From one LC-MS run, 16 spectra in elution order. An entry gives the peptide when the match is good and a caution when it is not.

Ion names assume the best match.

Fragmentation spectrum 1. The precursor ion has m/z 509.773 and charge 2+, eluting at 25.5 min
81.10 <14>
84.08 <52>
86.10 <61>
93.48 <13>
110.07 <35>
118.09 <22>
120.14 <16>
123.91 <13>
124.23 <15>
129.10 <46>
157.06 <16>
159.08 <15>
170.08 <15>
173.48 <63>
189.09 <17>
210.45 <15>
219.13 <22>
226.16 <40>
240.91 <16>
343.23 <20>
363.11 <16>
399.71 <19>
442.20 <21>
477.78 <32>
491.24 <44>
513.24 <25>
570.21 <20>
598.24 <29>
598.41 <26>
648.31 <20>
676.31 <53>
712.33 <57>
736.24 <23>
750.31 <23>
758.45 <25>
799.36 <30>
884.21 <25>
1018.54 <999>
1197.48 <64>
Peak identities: no ion series assigned
Match: no confident match
Neutral mass: 1017.531 Da

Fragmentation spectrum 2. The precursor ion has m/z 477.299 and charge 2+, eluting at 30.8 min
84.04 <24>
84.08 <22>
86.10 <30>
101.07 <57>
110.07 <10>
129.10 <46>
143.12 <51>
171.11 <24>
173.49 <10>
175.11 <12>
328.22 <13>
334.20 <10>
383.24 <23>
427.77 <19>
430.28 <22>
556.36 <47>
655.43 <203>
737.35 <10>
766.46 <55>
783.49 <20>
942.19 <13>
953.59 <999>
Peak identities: 84.04: imm(Q-NH3), 84.08: imm(K-NH3), 86.10: imm(L/I), 101.07: imm(Q), 143.12: a2, 171.11: b2, 328.22: y6(2+), 430.28: y4, 655.43: y6, 766.46: y7-NH3, 783.49: y7, 953.59: precursor
Match: GLQPKGVRV (85%)
Formula: C42H76N14O11 | Share of listed intensity explained: 88% | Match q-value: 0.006 | Neutral mass: 952.583 Da

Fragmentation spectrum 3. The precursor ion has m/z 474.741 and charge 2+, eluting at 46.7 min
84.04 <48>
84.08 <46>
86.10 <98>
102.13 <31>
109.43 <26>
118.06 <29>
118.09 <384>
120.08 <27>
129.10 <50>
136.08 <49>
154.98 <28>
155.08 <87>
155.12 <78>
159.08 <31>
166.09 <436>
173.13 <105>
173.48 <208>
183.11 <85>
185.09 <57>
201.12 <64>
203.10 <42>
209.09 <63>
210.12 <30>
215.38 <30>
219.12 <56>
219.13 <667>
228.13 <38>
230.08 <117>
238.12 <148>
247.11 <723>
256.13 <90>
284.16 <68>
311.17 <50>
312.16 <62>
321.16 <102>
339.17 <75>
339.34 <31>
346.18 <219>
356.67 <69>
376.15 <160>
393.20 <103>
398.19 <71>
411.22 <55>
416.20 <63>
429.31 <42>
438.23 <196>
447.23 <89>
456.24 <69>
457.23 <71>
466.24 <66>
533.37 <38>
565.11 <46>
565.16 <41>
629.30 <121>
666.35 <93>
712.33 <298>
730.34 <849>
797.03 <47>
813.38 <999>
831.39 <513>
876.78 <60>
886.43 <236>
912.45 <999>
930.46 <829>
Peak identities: 84.04: imm(E-H2O), 118.09: y1, 155.08: int(PG), 159.08: int(GT), 183.11: b2-CH4SO, 185.09: int(TT-H2O), 201.12: y2-H2O, 203.10: int(TT), 219.12: a2, 219.13: y2, 238.12: int(PGT-H2O), 247.11: b2, 256.13: int(PGT), 346.18: b3, 376.15: int(M[Oxidation]VE), 411.22: b4-CH4SO, 456.24: y5-H2O, 629.30: b6, 666.35: b7-CH4SO, 712.33: b7-H2O, 730.34: b7, 813.38: b8-H2O, 831.39: b8
Match: VM[Oxidation]VEPGTTV (90%)
Formula: C40H69N9O15S | Share of listed intensity explained: 54% | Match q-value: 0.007 | Source protein: NADH-ubiquinone oxidoreductase 75 kDa subunit, mitochondrial (NDUFS1, P28331) | Species: Homo sapiens | Neutral mass: 947.467 Da

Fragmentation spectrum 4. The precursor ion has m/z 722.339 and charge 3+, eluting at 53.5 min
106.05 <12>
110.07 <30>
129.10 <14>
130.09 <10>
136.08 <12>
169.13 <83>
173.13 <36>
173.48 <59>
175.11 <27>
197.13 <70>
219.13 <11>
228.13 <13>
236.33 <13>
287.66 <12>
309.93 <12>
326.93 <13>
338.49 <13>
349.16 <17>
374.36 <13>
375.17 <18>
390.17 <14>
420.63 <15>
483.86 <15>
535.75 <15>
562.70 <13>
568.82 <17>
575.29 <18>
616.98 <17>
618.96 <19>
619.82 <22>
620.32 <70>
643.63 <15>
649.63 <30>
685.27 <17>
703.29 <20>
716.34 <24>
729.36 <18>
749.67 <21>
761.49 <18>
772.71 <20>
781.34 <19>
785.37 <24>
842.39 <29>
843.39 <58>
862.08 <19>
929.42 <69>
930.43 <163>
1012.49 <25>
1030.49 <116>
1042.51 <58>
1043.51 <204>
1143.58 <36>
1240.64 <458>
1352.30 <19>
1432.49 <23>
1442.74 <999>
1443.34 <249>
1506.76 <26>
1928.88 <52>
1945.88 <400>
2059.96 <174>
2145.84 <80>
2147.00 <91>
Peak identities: no ion series assigned
Match: none found
Neutral mass: 2163.995 Da

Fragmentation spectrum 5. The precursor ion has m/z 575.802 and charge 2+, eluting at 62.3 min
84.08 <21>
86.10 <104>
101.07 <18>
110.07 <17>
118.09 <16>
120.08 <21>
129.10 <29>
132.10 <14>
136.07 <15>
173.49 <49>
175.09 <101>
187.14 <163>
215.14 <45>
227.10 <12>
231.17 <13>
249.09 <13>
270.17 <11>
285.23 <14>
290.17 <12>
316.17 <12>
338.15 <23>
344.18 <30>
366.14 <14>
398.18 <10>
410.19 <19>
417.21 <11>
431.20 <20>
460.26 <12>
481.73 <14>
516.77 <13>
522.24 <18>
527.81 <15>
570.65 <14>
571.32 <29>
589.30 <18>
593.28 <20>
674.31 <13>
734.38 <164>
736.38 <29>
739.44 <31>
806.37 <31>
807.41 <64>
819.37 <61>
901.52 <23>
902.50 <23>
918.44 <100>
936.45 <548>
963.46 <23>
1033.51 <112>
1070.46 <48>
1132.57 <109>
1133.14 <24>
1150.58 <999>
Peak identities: no ion series assigned
Match: not identified
Neutral mass: 1149.589 Da

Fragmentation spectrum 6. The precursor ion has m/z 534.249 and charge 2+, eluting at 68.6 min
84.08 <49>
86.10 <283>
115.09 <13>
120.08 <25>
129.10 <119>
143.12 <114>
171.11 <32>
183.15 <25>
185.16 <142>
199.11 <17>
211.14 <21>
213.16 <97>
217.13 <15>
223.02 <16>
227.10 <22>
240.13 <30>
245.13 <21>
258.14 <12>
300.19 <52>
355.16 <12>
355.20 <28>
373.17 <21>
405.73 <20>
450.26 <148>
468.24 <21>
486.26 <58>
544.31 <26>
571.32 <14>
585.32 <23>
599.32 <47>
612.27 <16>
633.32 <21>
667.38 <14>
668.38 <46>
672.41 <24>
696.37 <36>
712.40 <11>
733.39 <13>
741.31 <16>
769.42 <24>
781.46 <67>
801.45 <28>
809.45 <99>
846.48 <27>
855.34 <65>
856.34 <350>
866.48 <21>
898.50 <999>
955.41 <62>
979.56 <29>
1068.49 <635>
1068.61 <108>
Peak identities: no ion series assigned
Match: no confident match
Neutral mass: 1066.483 Da

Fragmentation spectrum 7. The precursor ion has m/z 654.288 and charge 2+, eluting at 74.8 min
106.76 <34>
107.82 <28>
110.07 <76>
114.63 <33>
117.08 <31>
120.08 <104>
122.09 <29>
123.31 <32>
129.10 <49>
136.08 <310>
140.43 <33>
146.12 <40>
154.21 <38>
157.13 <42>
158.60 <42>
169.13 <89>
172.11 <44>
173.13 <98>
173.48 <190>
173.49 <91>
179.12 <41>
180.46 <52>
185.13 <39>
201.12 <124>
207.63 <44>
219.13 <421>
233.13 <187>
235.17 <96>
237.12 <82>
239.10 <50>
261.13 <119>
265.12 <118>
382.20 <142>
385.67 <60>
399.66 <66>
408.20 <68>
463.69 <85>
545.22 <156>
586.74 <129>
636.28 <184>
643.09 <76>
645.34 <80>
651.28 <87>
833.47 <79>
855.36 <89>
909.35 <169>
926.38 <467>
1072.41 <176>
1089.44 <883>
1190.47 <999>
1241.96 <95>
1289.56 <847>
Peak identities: no ion series assigned
Match: no confident match
Neutral mass: 1306.561 Da

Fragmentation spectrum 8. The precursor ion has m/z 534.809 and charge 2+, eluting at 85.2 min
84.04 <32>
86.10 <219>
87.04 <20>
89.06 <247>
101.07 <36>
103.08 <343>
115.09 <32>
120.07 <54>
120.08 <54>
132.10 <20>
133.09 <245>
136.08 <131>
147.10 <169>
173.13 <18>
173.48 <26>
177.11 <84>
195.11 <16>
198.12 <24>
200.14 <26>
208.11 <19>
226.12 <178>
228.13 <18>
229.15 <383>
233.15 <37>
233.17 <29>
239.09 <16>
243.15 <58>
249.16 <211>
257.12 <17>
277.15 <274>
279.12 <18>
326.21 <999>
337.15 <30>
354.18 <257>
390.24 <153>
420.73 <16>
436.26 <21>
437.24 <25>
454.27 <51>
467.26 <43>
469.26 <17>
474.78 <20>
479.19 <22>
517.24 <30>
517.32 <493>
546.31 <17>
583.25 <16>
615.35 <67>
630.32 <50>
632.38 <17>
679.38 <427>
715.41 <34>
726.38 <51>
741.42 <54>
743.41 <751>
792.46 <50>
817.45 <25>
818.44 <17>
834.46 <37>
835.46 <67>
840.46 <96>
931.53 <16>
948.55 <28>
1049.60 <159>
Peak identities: 84.04: imm(Q-NH3), 86.10: imm(L/I), 101.07: imm(Q), 132.10: y1, 136.08: imm(Y), 195.11: int(PP), 198.12: a2, 208.11: b2-H2O, 226.12: b2, 229.15: y2, 249.16: int(LY-CO), 277.15: int(LY), 326.21: y3, 467.26: b4, 715.41: a6, 726.38: b6-NH3, 743.41: b6, 840.46: b7
Match: PQLQLYPPI (80%) / PQQLLYPPI (10%) / LGIPYAQPPL (5%)
Neutral mass: 1067.603 Da

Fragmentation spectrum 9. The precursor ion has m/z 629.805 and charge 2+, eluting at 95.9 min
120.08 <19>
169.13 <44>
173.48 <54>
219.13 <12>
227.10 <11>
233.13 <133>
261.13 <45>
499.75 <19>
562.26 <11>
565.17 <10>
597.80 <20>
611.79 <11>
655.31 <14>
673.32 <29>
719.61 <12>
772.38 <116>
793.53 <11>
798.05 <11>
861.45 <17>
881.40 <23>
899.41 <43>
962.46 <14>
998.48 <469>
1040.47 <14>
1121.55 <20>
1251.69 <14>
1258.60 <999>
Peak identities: no ion series assigned
Match: unknown
Neutral mass: 1257.595 Da

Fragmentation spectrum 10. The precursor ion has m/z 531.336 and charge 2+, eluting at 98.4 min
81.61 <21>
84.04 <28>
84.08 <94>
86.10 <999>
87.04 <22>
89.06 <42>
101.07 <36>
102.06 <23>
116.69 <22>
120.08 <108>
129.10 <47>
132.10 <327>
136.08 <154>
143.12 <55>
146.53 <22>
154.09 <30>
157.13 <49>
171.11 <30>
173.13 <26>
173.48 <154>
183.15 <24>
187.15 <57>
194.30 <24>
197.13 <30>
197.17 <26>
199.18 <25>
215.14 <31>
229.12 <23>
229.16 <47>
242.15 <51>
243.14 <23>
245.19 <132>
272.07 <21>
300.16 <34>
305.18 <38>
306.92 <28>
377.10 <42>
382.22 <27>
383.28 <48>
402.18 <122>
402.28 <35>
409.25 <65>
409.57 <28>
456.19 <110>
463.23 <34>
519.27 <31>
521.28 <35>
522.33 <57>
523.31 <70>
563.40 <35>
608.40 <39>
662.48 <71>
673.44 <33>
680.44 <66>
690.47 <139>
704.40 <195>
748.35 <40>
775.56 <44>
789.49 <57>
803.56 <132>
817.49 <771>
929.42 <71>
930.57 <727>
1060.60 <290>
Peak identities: no ion series assigned
Match: none found
Neutral mass: 1060.657 Da

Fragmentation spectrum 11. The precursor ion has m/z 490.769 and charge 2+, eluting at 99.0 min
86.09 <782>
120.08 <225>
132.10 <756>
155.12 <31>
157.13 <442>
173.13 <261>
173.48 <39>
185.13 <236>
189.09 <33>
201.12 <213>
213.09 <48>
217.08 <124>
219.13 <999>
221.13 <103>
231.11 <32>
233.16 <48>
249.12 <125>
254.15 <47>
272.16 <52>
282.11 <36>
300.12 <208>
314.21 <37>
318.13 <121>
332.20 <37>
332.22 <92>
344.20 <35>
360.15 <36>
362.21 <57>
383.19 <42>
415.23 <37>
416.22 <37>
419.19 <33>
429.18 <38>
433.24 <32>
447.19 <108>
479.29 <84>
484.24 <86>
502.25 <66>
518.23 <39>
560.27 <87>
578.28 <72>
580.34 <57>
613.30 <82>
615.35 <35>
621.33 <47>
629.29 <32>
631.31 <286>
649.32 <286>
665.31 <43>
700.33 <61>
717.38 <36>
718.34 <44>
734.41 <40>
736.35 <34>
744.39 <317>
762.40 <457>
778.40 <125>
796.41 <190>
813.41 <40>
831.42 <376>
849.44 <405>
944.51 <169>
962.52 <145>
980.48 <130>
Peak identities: 120.08: imm(F), 132.10: y1, 157.13: int(AI-CO), 185.13: int(AI), 189.09: int(ST), 201.12: y2-H2O, 219.13: y2, 233.16: a2, 254.15: int(AIS-H2O), 272.16: int(AIS), 300.12: int(STE-H2O), 314.21: y3-H2O, 318.13: int(STE), 332.22: y3, 560.27: b5-H2O, 578.28: b5, 621.33: a6, 631.31: b6-H2O, 649.32: b6, 734.41: a7, 744.39: b7-H2O, 762.40: b7, 831.42: b8-H2O, 849.44: b8
Match: FLSTEAISI (80%) / FLTSEAISI (5%)
Neutral mass: 979.523 Da

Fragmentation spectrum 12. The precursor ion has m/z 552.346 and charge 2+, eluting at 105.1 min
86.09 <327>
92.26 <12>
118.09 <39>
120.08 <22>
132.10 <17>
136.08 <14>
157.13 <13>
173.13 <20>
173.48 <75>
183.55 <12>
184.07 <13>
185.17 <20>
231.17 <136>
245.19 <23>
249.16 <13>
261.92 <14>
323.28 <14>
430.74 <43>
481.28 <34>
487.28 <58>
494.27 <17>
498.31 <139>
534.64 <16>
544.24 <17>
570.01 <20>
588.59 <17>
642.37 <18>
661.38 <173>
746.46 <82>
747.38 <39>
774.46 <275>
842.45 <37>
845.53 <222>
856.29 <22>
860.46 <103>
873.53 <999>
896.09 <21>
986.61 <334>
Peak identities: 118.09: y1, 136.08: imm(Y), 231.17: y2, 481.28: b4-NH3, 498.31: b4, 661.38: b5, 746.46: a6, 774.46: b6, 845.53: a7, 873.53: b7, 986.61: b8
Match: RLLDYLVIV (95%)
Formula: C53H90N12O13 | Share of listed intensity explained: 71% | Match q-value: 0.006 | Source protein: MAP kinase-activating death domain protein (MADD, Q8WXG6) | Species: Homo sapiens | Neutral mass: 1102.677 Da

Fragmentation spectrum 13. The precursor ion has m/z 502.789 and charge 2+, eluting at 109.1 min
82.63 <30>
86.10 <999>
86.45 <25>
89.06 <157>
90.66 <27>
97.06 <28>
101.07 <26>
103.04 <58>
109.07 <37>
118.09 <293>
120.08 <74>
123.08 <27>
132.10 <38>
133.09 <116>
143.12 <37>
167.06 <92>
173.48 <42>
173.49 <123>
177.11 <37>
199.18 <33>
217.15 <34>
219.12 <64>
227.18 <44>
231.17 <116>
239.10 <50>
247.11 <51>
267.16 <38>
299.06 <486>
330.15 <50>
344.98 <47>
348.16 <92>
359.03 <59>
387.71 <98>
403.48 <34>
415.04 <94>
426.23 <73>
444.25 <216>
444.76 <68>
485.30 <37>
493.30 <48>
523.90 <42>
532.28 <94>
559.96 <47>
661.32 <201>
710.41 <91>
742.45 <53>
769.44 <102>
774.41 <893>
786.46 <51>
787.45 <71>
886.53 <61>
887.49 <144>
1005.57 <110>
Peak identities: 86.10: imm(L/I), 118.09: y1, 199.18: int(LL-CO), 219.12: a2, 227.18: int(LL), 231.17: y2, 247.11: b2, 330.15: b3-H2O, 348.16: b3, 532.28: b5, 661.32: b6, 710.41: b7-CH4SO, 774.41: b7, 887.49: b8
Match: M[Oxidation]VTLAELLV (95%)
Formula: C45H81N9O14S | Share of listed intensity explained: 52% | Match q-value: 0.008 | Source protein: Transmembrane emp24 domain-containing protein 2 (TMED2, Q15363) | Species: Homo sapiens | Neutral mass: 1003.563 Da

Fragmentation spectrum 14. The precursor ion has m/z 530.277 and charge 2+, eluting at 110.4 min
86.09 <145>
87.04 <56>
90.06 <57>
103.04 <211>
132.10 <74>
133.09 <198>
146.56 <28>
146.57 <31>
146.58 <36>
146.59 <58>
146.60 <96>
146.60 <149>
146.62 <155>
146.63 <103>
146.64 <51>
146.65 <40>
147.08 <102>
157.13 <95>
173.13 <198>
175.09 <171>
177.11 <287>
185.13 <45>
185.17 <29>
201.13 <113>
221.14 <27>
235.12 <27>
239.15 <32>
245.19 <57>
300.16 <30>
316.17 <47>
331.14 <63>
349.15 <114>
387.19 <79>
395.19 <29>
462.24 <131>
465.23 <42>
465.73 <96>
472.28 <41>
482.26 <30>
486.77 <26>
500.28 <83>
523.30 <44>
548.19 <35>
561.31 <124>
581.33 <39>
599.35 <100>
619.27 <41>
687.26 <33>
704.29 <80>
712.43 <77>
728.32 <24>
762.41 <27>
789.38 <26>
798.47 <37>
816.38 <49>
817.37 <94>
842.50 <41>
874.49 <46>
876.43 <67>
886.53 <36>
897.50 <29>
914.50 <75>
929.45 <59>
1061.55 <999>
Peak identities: no ion series assigned
Match: unknown
Neutral mass: 1058.539 Da

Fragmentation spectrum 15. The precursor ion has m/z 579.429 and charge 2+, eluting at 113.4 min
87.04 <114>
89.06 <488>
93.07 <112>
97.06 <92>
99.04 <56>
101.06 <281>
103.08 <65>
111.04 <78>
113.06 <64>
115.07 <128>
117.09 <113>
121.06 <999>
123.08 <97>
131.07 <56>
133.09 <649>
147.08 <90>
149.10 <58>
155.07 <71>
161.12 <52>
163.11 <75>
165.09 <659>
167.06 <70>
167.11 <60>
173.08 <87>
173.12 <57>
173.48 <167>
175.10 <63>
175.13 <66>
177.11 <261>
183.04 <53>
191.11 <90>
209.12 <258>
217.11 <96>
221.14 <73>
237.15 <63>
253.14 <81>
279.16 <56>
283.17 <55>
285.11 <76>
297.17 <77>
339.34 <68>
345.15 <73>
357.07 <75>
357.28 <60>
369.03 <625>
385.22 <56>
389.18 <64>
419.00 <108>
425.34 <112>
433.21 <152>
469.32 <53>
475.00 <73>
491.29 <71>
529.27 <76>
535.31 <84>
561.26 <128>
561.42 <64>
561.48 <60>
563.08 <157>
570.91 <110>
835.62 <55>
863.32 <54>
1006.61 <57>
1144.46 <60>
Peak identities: no ion series assigned
Match: unknown
Neutral mass: 1156.843 Da

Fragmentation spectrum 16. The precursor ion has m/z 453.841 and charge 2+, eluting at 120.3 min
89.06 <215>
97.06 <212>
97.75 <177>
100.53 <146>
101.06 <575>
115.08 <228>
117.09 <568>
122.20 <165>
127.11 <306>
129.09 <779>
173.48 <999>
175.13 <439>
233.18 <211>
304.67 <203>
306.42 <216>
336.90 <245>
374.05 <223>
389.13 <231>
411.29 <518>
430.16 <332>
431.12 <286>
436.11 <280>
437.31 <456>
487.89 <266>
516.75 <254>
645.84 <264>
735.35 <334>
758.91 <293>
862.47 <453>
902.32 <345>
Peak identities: no ion series assigned
Match: no peptide assigned
Neutral mass: 905.667 Da

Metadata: The sample comes from Homo sapiens. The study characterises the HLA class I immunopeptidome of an Ewing sarcoma cell line expressing HLA-A*02:01 to find presented epitopes of the tumour-associated antigen LOXHD1. Cells were analysed before and after interferon gamma exposure, and the eluted peptides were fractionated into pools before LC-MS. Conditions of this sample: run type: fraction series; strain: SK-N-MC expressing HLA-A*02:01; material: cells; health: Ewing sarcoma; treatment: untreated; extract: HLA class I peptides (bb7.2 immunoprecipitation); fraction: 4. No protease was used to prepare these peptides. Which instrument? Orbitrap Fusion.